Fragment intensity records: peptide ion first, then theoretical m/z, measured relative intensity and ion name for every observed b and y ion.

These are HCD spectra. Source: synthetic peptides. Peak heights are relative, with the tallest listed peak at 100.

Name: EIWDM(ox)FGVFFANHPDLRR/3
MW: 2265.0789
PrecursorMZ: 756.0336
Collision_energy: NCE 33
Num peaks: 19
175.119 34 y1
222.656 7 y3++
243.134 19 b2
328.696 8 y5++
397.225 2 y6++
444.304 22 y3
454.246 2 y7++
489.765 7 y8++
559.331 2 y4
563.299 15 y9++
636.833 45 y10++
656.384 13 y5
686.368 20 y11++
714.878 100 y12++
788.413 98 y13++
805.858 6 b13++
861.930 42 y14++
919.444 67 y15++
1012.483 45 y16++

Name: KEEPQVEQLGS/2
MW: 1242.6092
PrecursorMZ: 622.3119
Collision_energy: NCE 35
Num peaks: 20
106.050 27 y1
163.071 49 y2
258.145 38 b2
276.155 18 y3
306.653 14 b5++
356.187 13 b6++
387.187 58 b3
404.214 4 y4
420.709 21 b7++
484.240 4 b4
484.738 7 b8++
541.280 10 b9++
612.299 66 b5
632.325 3 y6
711.367 91 b6
840.410 66 b7
857.436 23 y8
968.468 100 b8
1081.552 14 b9
1138.574 3 b10

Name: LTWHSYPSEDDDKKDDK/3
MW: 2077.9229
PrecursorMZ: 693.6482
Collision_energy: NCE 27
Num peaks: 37
147.113 37 y1
215.139 19 b2
262.140 100 y2
317.182 17 y5++
374.695 20 y6++
377.167 9 y3
401.218 3 b3
432.209 19 y7++
486.732 3 b8++
489.722 14 y8++
505.262 12 y4
538.277 28 b4
551.254 3 b9++
554.244 17 y9++
625.309 16 b5
633.357 10 y5
646.286 67 y11++
727.818 26 y12++
748.384 7 y6
771.334 77 y13++
788.373 28 b6
839.863 80 y14++
851.889 7 b14++
863.411 11 y7
909.402 75 b15++
932.903 31 y15++
966.916 35 b16++
978.437 17 y8
983.427 7 y16++
1101.500 7 b9
1107.480 6 y9
1194.512 7 y10
1216.527 7 b10
1291.565 11 y11
1331.554 5 b11
1446.581 5 b12
1454.628 3 y12

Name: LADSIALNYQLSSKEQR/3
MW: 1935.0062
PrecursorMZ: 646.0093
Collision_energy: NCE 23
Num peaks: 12
185.128 24 b2
300.155 10 b3
387.187 10 b4
500.271 7 b5
571.309 3 b6
626.818 14 y10++
683.360 28 y11++
718.878 100 y12++
775.420 21 y13++
818.936 31 y14++
876.450 97 y15++
911.968 28 y16++

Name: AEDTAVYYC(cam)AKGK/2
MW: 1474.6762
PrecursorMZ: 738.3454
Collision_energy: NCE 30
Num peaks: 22
147.113 3 y1
201.087 30 b2
204.134 15 y2
316.114 26 b3
332.229 14 y3
403.266 12 y4
417.162 21 b4
488.199 30 b5
494.750 4 y8++
530.268 4 y9++
563.297 21 y5
580.792 10 y10++
587.267 14 b6
638.306 14 y11++
702.827 6 y12++
726.360 38 y6
750.330 3 b7
889.424 100 y7
988.492 62 y8
1059.529 37 y9
1160.577 13 y10
1275.604 23 y11

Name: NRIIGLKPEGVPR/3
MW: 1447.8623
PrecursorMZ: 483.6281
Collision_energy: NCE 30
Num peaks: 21
175.119 21 y1
271.151 3 b2
272.172 4 y2
327.682 98 y6++
371.240 4 y3
384.235 3 b3
391.730 8 y7++
398.264 2 b7++
428.262 31 y4
446.790 8 b8++
476.782 3 y9++
497.319 7 b4
511.311 2 b9++
533.324 1 y10++
554.341 18 b5
557.304 25 y5
589.866 1 y11++
654.357 100 y6
667.425 65 b6
782.452 2 y7
795.520 51 b7

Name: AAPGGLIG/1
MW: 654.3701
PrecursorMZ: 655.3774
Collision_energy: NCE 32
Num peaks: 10
143.081 1 b2
189.123 8 y2
240.134 2 b3
302.207 2 y3
354.177 9 b5
359.229 1 y4
467.261 36 b6
513.303 100 y6
580.345 9 b7
584.340 3 y7

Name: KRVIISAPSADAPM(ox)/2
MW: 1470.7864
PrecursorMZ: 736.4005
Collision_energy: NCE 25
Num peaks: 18
166.053 5 y1
263.106 100 y2
334.143 16 y3
449.170 2 y4
497.356 2 b4
569.833 5 b11++
605.351 14 b12++
610.440 7 b5
653.878 9 b13++
672.353 1 y13++
697.472 2 b6
704.292 10 y7
768.509 15 b7
862.361 3 y9
952.594 1 b9
1023.631 4 b10
1138.658 19 b11
1209.695 64 b12

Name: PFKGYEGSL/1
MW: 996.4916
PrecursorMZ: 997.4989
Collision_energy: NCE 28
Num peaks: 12
245.128 37 b2
373.223 63 b3
405.198 5 y4
430.245 31 b4
568.261 6 y5
593.308 46 b5
625.283 16 y6
722.351 97 b6
753.378 100 y7
779.372 42 b7
866.404 68 b8
900.446 32 y8